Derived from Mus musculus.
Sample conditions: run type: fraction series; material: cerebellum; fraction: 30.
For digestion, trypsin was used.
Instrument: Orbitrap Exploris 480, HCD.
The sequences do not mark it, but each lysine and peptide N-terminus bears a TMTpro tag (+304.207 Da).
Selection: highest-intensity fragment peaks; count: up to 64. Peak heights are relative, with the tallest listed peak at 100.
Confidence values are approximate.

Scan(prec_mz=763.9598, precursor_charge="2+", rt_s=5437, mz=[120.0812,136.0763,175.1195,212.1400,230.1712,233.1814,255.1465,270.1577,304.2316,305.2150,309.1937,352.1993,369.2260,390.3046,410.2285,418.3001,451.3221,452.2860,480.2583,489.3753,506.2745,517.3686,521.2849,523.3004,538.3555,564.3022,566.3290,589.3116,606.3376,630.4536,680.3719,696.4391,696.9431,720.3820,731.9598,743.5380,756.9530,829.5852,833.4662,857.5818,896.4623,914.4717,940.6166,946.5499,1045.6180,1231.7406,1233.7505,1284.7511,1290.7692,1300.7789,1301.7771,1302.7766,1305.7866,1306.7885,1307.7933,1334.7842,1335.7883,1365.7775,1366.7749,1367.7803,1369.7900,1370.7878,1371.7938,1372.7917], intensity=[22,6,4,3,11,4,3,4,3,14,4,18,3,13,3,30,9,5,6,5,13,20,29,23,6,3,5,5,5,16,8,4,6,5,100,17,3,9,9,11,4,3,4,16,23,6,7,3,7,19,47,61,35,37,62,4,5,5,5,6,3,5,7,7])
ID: LVLLNM[+15.9949]PGPPR
Probability: 0.99
Monoisotopic mass: 1525.8975 Da
Error: +4.9 ppm
Bonds covered: 8 of 10
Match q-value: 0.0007
Residues whose order the peaks leave open: P7-G8
Annotation: 175.1195 (y1); 369.2260 (y3); 523.3004 (y5); 418.3001 (b1); 517.3686 (b2); 630.4536 (b3); 743.5380 (b4); 857.5818 (b5); 255.1465 (y2-17); 352.1993 (y3-17); 506.2745 (y5-17); 606.3376 (y6-64); 720.3820 (y7-64); 833.4662 (y8-64); 946.5499 (y9-64); 1045.6180 (y10-64); 940.6166 (b6-64); 1334.7842 (b10-18); 390.3046 (a1); 489.3753 (a2); 829.5852 (a5); 731.9598 (precursor-64^2+); 305.2150 (tag ion); 1335.7883 (b10-18 isotope)